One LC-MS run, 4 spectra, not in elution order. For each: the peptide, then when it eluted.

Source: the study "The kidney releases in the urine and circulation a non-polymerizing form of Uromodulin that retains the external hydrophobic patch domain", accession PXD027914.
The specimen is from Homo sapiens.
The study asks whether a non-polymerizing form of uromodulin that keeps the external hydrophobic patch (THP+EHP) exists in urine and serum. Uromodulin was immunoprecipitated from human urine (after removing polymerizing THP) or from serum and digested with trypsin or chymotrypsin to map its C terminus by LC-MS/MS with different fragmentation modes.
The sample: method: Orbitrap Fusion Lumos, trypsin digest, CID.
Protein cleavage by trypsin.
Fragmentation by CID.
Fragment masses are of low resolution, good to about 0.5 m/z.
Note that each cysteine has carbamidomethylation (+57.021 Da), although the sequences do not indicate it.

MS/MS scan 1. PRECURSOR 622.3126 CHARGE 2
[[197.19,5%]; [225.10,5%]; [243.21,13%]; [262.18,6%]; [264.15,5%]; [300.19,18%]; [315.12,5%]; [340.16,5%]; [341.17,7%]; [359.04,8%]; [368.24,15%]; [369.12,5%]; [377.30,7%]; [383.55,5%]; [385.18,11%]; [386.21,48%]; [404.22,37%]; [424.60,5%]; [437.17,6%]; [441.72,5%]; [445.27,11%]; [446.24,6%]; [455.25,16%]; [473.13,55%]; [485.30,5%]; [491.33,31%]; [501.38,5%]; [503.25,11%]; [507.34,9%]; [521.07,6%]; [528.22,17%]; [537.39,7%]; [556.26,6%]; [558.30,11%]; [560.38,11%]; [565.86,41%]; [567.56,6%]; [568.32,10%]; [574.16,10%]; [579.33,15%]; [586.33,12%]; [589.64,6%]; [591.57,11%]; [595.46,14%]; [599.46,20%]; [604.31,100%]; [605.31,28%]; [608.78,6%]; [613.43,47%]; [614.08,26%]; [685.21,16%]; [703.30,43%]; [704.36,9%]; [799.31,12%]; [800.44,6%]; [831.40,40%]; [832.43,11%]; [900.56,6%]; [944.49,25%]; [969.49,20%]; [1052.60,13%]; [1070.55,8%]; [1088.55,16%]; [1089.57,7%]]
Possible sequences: {"IGEIKEETTSH": 0.99}
Matched peaks:
[[197.19,5%] (n/a); [225.10,5%] (y2-H2O); [243.21,13%] (y2); [262.18,6%] (n/a); [264.15,5%] (n/a); [300.19,18%] (b3); [315.12,5%] (n/a); [340.16,5%] (n/a); [341.17,7%] (n/a); [359.04,8%] (n/a); [368.24,15%] (n/a); [369.12,5%] (n/a); [377.30,7%] (n/a); [383.55,5%] (n/a); [385.18,11%] (a4); [386.21,48%] (n/a); [404.22,37%] (n/a); [424.60,5%] (n/a); [437.17,6%] (n/a); [441.72,5%] (n/a); [445.27,11%] (y4); [446.24,6%] (n/a); [455.25,16%] (n/a); [473.13,55%] (y8(2+)); [485.30,5%] (n/a); [491.33,31%] (n/a); [501.38,5%] (n/a); [503.25,11%] (n/a); [507.34,9%] (n/a); [521.07,6%] (n/a); [528.22,17%] (y9-H2O(2+)); [537.39,7%] (y9(2+)); [556.26,6%] (y5-H2O); [558.30,11%] (n/a); [560.38,11%] (n/a); [565.86,41%] (y10(2+)); [567.56,6%] (n/a); [568.32,10%] (n/a); [574.16,10%] (y5); [579.33,15%] (n/a); [586.33,12%] (n/a); [589.64,6%] (n/a); [591.57,11%] (n/a); [595.46,14%] (n/a); [599.46,20%] (n/a); [604.31,100%] (n/a); [605.31,28%] (n/a); [608.78,6%] (n/a); [613.43,47%] (parent-H2O(2+)); [614.08,26%] (n/a); [685.21,16%] (y6-H2O); [703.30,43%] (y6); [704.36,9%] (y6 M+1); [799.31,12%] (b7); [800.44,6%] (b7 M+1); [831.40,40%] (y7); [832.43,11%] (y7 M+1); [900.56,6%] (b8); [944.49,25%] (y8); [969.49,20%] (n/a); [1052.60,13%] (n/a); [1070.55,8%] (b10-H2O); [1088.55,16%] (b10); [1089.57,7%] (b10 M+1)]
Recorded at 18.7 min

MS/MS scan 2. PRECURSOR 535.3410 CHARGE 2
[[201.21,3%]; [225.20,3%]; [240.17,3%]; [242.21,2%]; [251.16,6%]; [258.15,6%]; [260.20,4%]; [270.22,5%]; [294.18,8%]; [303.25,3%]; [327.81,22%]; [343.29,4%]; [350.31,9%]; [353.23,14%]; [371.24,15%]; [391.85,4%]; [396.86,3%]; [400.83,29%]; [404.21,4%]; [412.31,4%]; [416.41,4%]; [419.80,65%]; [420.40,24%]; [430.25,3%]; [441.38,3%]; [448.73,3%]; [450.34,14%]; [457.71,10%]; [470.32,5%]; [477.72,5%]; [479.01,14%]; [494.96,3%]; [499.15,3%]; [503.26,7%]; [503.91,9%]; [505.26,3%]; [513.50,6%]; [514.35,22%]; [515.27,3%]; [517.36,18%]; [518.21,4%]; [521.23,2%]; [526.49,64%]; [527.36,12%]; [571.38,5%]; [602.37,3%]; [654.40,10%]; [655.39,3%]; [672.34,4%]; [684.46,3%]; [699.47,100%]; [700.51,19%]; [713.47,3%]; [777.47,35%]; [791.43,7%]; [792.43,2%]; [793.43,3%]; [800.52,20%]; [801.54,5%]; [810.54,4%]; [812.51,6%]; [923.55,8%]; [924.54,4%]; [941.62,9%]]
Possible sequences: {"LGVTPSVIRK": 0.98}
Matched peaks:
[[201.21,3%] (n/a); [225.20,3%] (n/a); [240.17,3%] (n/a); [242.21,2%] (a3); [251.16,6%] (n/a); [258.15,6%] (n/a); [260.20,4%] (n/a); [270.22,5%] (b3); [294.18,8%] (n/a); [303.25,3%] (y2); [327.81,22%] (n/a); [343.29,4%] (a4); [350.31,9%] (y6(2+)); [353.23,14%] (b4-H2O); [371.24,15%] (b4); [391.85,4%] (n/a); [396.86,3%] (n/a); [400.83,29%] (y7(2+)); [404.21,4%] (n/a); [412.31,4%] (n/a); [416.41,4%] (y3); [419.80,65%] (n/a); [420.40,24%] (n/a); [430.25,3%] (n/a); [441.38,3%] (n/a); [448.73,3%] (n/a); [450.34,14%] (y8(2+) or b5-H2O); [457.71,10%] (n/a); [470.32,5%] (n/a); [477.72,5%] (n/a); [479.01,14%] (y9(2+)); [494.96,3%] (n/a); [499.15,3%] (n/a); [503.26,7%] (n/a); [503.91,9%] (n/a); [505.26,3%] (n/a); [513.50,6%] (n/a); [514.35,22%] (n/a); [515.27,3%] (n/a); [517.36,18%] (n/a); [518.21,4%] (n/a); [521.23,2%] (n/a); [526.49,64%] (parent-H2O(2+)); [527.36,12%] (n/a); [571.38,5%] (n/a); [602.37,3%] (y5); [654.40,10%] (b7); [655.39,3%] (b7 M+1); [672.34,4%] (n/a); [684.46,3%] (n/a); [699.47,100%] (y6); [700.51,19%] (y6 M+1); [713.47,3%] (n/a); [777.47,35%] (n/a); [791.43,7%] (n/a); [792.43,2%] (n/a); [793.43,3%] (n/a); [800.52,20%] (y7); [801.54,5%] (y7 M+1); [810.54,4%] (n/a); [812.51,6%] (n/a); [923.55,8%] (b9); [924.54,4%] (b9 M+1); [941.62,9%] (n/a)]
Recorded at 28.3 min

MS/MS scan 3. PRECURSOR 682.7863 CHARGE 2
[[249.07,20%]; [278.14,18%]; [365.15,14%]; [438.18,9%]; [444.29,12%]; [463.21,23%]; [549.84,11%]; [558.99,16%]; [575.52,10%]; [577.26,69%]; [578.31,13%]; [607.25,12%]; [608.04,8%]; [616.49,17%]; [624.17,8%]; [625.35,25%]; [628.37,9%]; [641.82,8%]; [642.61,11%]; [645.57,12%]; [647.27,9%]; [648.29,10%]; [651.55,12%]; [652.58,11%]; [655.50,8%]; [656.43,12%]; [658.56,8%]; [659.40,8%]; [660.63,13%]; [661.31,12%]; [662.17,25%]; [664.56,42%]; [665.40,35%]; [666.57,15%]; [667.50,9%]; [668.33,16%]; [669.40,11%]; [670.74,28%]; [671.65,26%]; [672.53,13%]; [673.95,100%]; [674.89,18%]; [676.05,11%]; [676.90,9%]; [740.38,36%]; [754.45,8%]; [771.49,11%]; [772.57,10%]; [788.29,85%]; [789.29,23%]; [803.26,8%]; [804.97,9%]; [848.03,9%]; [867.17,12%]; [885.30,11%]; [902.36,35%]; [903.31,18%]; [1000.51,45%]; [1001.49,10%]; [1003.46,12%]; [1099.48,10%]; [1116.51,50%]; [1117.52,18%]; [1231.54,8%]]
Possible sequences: {"NYSPYYNTIDD": 0.99}
Matched peaks:
[[249.07,20%] (y2); [278.14,18%] (b2); [365.15,14%] (b3); [438.18,9%] (n/a); [444.29,12%] (b4-H2O); [463.21,23%] (y4); [549.84,11%] (n/a); [558.99,16%] (n/a); [575.52,10%] (n/a); [577.26,69%] (y5); [578.31,13%] (y5 M+1); [607.25,12%] (b5-H2O); [608.04,8%] (n/a); [616.49,17%] (n/a); [624.17,8%] (n/a); [625.35,25%] (b5); [628.37,9%] (n/a); [641.82,8%] (n/a); [642.61,11%] (n/a); [645.57,12%] (n/a); [647.27,9%] (n/a); [648.29,10%] (n/a); [651.55,12%] (n/a); [652.58,11%] (n/a); [655.50,8%] (n/a); [656.43,12%] (n/a); [658.56,8%] (n/a); [659.40,8%] (n/a); [660.63,13%] (n/a); [661.31,12%] (n/a); [662.17,25%] (n/a); [664.56,42%] (n/a); [665.40,35%] (n/a); [666.57,15%] (n/a); [667.50,9%] (n/a); [668.33,16%] (n/a); [669.40,11%] (n/a); [670.74,28%] (n/a); [671.65,26%] (n/a); [672.53,13%] (n/a); [673.95,100%] (parent-H2O(2+)); [674.89,18%] (n/a); [676.05,11%] (n/a); [676.90,9%] (n/a); [740.38,36%] (y6); [754.45,8%] (n/a); [771.49,11%] (n/a); [772.57,10%] (n/a); [788.29,85%] (b6); [789.29,23%] (b6 M+1); [803.26,8%] (n/a); [804.97,9%] (n/a); [848.03,9%] (n/a); [867.17,12%] (n/a); [885.30,11%] (b7-NH3); [902.36,35%] (b7); [903.31,18%] (n/a); [1000.51,45%] (y8); [1001.49,10%] (y8 M+1); [1003.46,12%] (b8); [1099.48,10%] (b9-NH3); [1116.51,50%] (b9); [1117.52,18%] (b9 M+1); [1231.54,8%] (b10)]
Recorded at 67.0 min

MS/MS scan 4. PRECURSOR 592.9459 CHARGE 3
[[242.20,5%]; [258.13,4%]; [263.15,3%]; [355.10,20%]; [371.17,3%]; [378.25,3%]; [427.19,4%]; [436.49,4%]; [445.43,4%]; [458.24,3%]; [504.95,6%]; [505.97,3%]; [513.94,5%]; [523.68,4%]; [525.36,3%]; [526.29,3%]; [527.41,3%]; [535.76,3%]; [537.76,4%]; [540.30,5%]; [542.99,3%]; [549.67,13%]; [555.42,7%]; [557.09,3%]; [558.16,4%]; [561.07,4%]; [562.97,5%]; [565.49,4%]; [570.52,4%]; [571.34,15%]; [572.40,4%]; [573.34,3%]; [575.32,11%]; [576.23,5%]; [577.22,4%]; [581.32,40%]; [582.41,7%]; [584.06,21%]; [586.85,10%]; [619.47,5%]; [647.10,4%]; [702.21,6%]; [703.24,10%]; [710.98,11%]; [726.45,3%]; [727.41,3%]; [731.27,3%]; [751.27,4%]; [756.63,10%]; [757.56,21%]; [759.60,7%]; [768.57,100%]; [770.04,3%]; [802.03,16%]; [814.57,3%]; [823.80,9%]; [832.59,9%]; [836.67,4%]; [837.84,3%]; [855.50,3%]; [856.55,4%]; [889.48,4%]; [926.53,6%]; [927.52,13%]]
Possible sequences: {"LQDQEHHWYLHDR": 0.99}
Matched peaks:
[[242.20,5%] (b2); [258.13,4%] (n/a); [263.15,3%] (n/a); [355.10,20%] (n/a); [371.17,3%] (n/a); [378.25,3%] (n/a); [427.19,4%] (y3); [436.49,4%] (n/a); [445.43,4%] (n/a); [458.24,3%] (n/a); [504.95,6%] (n/a); [505.97,3%] (n/a); [513.94,5%] (y7(2+)); [523.68,4%] (n/a); [525.36,3%] (n/a); [526.29,3%] (n/a); [527.41,3%] (n/a); [535.76,3%] (n/a); [537.76,4%] (n/a); [540.30,5%] (y4); [542.99,3%] (n/a); [549.67,13%] (n/a); [555.42,7%] (n/a); [557.09,3%] (n/a); [558.16,4%] (n/a); [561.07,4%] (n/a); [562.97,5%] (n/a); [565.49,4%] (n/a); [570.52,4%] (n/a); [571.34,15%] (n/a); [572.40,4%] (n/a); [573.34,3%] (n/a); [575.32,11%] (n/a); [576.23,5%] (n/a); [577.22,4%] (n/a); [581.32,40%] (n/a); [582.41,7%] (n/a); [584.06,21%] (n/a); [586.85,10%] (n/a); [619.47,5%] (n/a); [647.10,4%] (n/a); [702.21,6%] (n/a); [703.24,10%] (y5); [710.98,11%] (y10(2+)); [726.45,3%] (n/a); [727.41,3%] (n/a); [731.27,3%] (n/a); [751.27,4%] (b6); [756.63,10%] (n/a); [757.56,21%] (n/a); [759.60,7%] (n/a); [768.57,100%] (y11(2+)); [770.04,3%] (n/a); [802.03,16%] (b12(2+)); [814.57,3%] (n/a); [823.80,9%] (n/a); [832.59,9%] (y12(2+)); [836.67,4%] (n/a); [837.84,3%] (n/a); [855.50,3%] (n/a); [856.55,4%] (n/a); [889.48,4%] (y6); [926.53,6%] (n/a); [927.52,13%] (n/a)]
Recorded at 22.0 min